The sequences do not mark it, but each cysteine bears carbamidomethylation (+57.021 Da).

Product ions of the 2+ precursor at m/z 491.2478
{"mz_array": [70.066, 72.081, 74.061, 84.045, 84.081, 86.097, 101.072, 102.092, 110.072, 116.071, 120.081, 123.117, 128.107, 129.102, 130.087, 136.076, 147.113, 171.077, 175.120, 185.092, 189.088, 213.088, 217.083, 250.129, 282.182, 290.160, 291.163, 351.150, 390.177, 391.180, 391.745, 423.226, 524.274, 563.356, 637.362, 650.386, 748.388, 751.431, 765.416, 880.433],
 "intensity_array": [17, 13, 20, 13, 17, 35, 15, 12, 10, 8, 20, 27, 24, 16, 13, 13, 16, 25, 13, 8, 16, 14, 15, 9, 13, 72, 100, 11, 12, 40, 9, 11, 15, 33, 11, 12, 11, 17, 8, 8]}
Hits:
#1 TDQLTFEK | 99%
Modified residues: none; Elemental formula: C43H68N10O16; Bonds covered: 5 of 7; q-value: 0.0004; Protein's organism: Mus musculus; Measured neutral mass: 980.481 Da
Peaks accounted for: 74.061 a(1), 84.045 Imm-E-18, 84.081 Imm-K-17, 86.097 Imm-L/I, 101.072 Imm-Q, 120.081 Imm-F, 129.102 y(1)-18, 130.087 y(1)-17, 147.113 y(1), 189.088 a(2), 217.083 b(2), 423.226 y(3), 524.274 y(4), 637.362 y(5), 748.388 y(6)-17, 765.416 y(6)

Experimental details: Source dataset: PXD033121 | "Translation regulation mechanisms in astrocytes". Sample organism: Mus musculus. Digestion enzyme: trypsin. Instrument: Q Exactive HF, HCD.